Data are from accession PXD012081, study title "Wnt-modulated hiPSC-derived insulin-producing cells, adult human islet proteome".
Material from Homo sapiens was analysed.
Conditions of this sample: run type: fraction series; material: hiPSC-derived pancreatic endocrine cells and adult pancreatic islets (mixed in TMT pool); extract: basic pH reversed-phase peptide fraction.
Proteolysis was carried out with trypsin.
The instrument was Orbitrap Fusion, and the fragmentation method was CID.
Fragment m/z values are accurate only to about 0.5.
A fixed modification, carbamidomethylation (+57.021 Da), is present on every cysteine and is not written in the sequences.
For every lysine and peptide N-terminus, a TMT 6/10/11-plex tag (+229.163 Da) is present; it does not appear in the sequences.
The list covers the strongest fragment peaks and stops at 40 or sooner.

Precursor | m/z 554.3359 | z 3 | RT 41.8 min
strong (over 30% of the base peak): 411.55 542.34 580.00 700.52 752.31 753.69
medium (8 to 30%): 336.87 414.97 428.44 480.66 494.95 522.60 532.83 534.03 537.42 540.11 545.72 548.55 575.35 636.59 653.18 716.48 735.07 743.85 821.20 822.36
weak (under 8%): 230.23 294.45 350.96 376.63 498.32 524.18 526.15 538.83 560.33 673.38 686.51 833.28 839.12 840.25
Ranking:
* KLQCLGLQSR (prob. 0.99)
Elemental formula: C66[13C]8H131N19[15N]2O19S
Calculated mass: 1659.9860 Da
Mass error: -0.1 ppm
Explained intensity: 30%
Protein: Proteasomal ATPase-associated factor 1 (PAAF1, Q9BRP4)
Protein positions: 262-271
Measured neutral mass: 1659.986 Da
Peak identities: {"b6++": 580.00, "b2 or b8++": 700.52, "b7++": 636.59, "p-H2O+++": 548.55, "b4++": 494.95, "b3++": 414.97, "b9++": 743.85, "b9-H2O++": 735.07, "y7": 833.28, "y6": 673.38, "b1++": 294.45, "y5": 560.33, "b2++": 350.96}